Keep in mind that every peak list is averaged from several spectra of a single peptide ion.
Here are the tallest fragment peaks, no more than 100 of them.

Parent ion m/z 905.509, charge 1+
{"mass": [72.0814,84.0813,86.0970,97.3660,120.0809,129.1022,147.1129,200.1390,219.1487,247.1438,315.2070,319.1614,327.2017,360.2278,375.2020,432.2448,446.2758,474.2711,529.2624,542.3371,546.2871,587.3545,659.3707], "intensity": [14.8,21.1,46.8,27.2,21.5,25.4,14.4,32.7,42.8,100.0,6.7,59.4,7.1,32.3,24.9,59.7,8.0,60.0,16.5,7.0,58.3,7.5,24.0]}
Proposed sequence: VFLNIGDK
Confidence: confident, 99%
Explained intensity: 89% | Bonds covered: 5 of 7 | Protein: Pyruvate kinase II (pykA, P21599) | Protein's organism: Escherichia coli
Matched peaks: 72.0814 imm. V; 84.0813 imm. K-NH3; 86.0970 imm. L/I; 120.0809 imm. F; 129.1022 y1-H2O; 147.1129 y1; 219.1487 a2; 247.1438 b2; 319.1614 y3; 360.2278 b3; 375.2020 internal FLN; 432.2448 y4; 446.2758 a4; 474.2711 b4; 529.2624 y5-NH3; 546.2871 y5; 587.3545 b5; 659.3707 y6

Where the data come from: The sample was obtained from Escherichia coli. Fragmented by HCD.